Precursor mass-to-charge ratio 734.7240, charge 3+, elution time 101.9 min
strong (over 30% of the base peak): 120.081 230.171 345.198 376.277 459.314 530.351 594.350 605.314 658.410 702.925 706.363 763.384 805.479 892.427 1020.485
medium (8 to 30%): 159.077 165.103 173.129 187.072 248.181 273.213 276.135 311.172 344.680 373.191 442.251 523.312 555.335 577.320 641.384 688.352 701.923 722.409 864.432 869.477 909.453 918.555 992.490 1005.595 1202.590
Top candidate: [TMT6plex]-DPYTGEQISLFQAM[Oxidation]K[TMT6plex], 99%
Mods: a TMT 6/10/11-plex tag on the N-terminus, oxidation on M14 and a TMT 6/10/11-plex tag on K15
Molecular formula: C93[13C]8H158N20[15N]2O30S
Precursor mass error: +2.6 ppm
Share of listed intensity explained: 84%
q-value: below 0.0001
Source protein: Plectin (Plec, Q9QXS1)
Location: 2923-2937
Taxon: Mus musculus
Fragment annotation: 120.081 -> Imm-F, 159.077 -> int TG, 187.072 -> int GE, 230.171 -> intact tag, 276.135 -> int FQ, 345.198 -> b1, 376.277 -> y1, 442.251 -> b2, 459.314 -> y2-CH4SO, 523.312 -> y2, 530.351 -> y3-CH4SO, 577.320 -> a3, 594.350 -> y3, 605.314 -> b3, 658.410 -> y4-CH4SO, 688.352 -> b4-H2O, 706.363 -> b4, 722.409 -> y4, 763.384 -> b5, 805.479 -> y5-CH4SO, 864.432 -> a6, 869.477 -> y5, 892.427 -> b6, 992.490 -> a7, 1005.595 -> y7-CH4SO, 1020.485 -> b7, 1202.590 -> b9-H2O

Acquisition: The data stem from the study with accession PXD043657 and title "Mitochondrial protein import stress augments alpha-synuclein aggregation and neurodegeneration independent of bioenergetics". Derived from Mus musculus. Experimental condition: material: spinal cord, Triton X-100 insoluble fraction; extract: 0.5% Triton X-100 insoluble fraction. Enzyme used for proteolysis: trypsin. Note that the instrument was Orbitrap Fusion Lumos.